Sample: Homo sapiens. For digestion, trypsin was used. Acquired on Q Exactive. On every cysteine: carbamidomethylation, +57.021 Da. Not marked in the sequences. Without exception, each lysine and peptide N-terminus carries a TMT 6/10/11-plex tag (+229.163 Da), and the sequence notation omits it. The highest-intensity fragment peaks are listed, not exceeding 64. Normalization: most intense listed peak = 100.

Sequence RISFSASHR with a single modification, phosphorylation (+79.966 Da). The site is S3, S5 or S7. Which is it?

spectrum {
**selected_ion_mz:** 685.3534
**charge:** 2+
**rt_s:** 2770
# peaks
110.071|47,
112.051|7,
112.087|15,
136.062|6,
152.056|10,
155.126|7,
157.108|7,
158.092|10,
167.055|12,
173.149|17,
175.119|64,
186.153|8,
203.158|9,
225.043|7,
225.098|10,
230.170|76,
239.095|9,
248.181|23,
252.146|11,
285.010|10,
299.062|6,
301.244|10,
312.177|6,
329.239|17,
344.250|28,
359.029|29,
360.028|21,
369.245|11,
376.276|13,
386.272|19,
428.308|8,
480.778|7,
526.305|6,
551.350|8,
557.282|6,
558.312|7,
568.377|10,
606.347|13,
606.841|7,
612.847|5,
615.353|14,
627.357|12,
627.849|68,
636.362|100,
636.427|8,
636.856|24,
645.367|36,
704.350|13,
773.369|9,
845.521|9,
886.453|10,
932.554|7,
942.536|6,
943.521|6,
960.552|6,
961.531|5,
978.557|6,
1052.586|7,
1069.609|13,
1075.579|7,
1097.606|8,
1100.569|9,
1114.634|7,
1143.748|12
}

The modification lies on S3, hence RIS[+79.9663]FSASHR. A modification at S3 accounts for y5 at 557.282 and y6 at 704.350, whereas one at S5 does not. S3 accounts for y5 at 557.282 and y6 at 704.350, which S7 cannot do.

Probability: 99%
Peak identities:
175.119  y1
312.177  y2
557.282  y5
704.350  y6
386.272  b1
157.108  y1-H2O
158.092  y1-NH3
773.369  y7-H3PO4
886.453  y8-H3PO4
568.377  b3-H3PO4
960.552  b7-H3PO4
480.778  b7-H3PO4²⁺
1097.606  b8-H3PO4
636.362  precursor-H3PO4²⁺
110.071  H immonium
112.087  R-NH3 immonium
230.170  cleaved tag